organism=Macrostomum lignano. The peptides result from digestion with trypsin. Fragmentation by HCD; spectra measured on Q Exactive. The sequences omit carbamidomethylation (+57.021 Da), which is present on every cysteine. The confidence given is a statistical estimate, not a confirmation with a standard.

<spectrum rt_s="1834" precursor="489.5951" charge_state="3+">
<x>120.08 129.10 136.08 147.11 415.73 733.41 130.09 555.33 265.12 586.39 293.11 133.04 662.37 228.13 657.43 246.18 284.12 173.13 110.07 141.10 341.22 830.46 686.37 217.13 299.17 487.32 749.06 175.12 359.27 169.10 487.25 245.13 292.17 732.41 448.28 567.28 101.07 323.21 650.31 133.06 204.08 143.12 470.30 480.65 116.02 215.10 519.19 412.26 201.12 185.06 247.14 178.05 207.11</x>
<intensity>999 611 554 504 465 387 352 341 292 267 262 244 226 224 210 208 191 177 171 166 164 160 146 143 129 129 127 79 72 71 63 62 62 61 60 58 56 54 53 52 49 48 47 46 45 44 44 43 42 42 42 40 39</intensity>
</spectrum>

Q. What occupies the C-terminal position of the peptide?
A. K (lysine).

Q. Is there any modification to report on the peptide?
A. No modification to report.

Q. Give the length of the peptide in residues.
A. It contains 13 residues.

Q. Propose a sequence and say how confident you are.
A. YKGSVDCAVQIVK - secure, 99%

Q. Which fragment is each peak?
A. Imm-Q = 101.07, y1-H2O = 129.10, y1-NH3 = 130.09, Imm-C(cam) = 133.04, Imm-Y = 136.08, y1 = 147.11, y2 = 246.18, b2 = 292.17, int(AVQ) = 299.17, int(VQI) = 341.22, y3 = 359.27, int(AVQI) = 412.26, y4-NH3 = 470.30, y4 = 487.32, y5 = 586.39, b6 = 650.31, y6 = 657.43